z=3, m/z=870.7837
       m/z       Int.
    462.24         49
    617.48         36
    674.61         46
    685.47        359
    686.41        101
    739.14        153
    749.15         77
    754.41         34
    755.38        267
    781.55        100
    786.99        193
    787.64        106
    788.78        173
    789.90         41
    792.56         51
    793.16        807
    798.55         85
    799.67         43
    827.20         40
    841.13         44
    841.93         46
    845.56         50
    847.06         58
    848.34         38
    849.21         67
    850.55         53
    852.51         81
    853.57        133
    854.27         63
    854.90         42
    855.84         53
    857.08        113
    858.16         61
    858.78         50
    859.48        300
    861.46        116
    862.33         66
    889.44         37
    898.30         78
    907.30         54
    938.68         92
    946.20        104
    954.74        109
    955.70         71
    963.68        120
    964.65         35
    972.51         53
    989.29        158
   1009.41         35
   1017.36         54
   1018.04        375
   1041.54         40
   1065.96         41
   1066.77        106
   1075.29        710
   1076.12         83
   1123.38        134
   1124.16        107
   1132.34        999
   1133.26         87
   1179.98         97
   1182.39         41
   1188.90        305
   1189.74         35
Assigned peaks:
685.47	y6+
798.55	y7+ +I
617.48	y11++
788.78	y14++ +VEN[Deamidated]
1018.04	y18++
1075.29	y19++ +N
1132.34	y20++ +N
755.38	y20+++
1188.90	y21++ +L
793.16	y21+++
462.24	b4+
848.34	b8+
963.68	b17++
781.55	y7-NH3+
852.51	y8-NH3+
954.74	b17-H2O++
686.41	y6+ isotope
799.67	y7+ isotope
Ranked matches:
- AYLNNGTNWVEN[Deamidated]HNLAIPINITK (confidence 0.40)
- AYLNNGTNWVENHN[Deamidated]LAIPINITK (confidence 0.25)
- AYLNNGTN[Deamidated]WVENHNLAIPINITK (confidence 0.10)
- AYLNN[Deamidated]GTNWVENHNLAIPINITK (confidence 0.05)
- anything else (confidence 0.20)
The site of the modification is ambiguous.
Observed mass: 2609.329 Da

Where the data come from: The study's record names Bathymodiolus thermophilus and Bathymodiolus azoricus. Conditions of this sample: material: gill tissue. Proteins were proteolysed with trypsin. Fragment m/z values are accurate only to about 0.5.